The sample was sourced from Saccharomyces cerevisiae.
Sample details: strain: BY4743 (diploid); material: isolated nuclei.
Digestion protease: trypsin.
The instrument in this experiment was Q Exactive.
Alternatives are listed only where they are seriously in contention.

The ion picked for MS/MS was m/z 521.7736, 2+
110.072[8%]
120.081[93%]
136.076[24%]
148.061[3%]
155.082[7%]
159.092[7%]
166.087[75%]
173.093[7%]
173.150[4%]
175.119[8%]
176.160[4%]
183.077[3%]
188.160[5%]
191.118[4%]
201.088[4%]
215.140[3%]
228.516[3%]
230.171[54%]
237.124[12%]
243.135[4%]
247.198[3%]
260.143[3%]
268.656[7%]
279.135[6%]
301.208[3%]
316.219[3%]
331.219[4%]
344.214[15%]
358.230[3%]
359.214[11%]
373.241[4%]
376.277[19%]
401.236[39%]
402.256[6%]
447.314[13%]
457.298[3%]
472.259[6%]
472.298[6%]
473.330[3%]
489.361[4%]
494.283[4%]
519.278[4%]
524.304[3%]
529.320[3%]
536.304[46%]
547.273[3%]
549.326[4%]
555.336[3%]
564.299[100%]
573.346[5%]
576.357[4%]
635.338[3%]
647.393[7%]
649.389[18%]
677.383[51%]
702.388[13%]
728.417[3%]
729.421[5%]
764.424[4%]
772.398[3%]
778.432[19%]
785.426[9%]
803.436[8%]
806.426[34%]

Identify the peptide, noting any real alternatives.
(tmt)-NGYLEAF [95%]

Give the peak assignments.
564.299 -> b3, 120.081 -> imm F, 166.087 -> y1, 230.171 -> intact tag, 677.383 -> b4, 536.304 -> a3, 401.236 -> b2, 806.426 -> b5, 136.076 -> imm Y, 778.432 -> a5, 649.389 -> a4, 344.214 -> b1, 237.124 -> y2, 173.093 -> int(EA-CO), 243.135 -> int(LE), 201.088 -> int(EA), 373.241 -> a2, 183.077 -> int(EA-H2O), 316.219 -> a1, 547.273 -> b3-NH3, 215.140 -> int(LE-CO)

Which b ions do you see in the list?
b1, b2, b3, b4 and b5.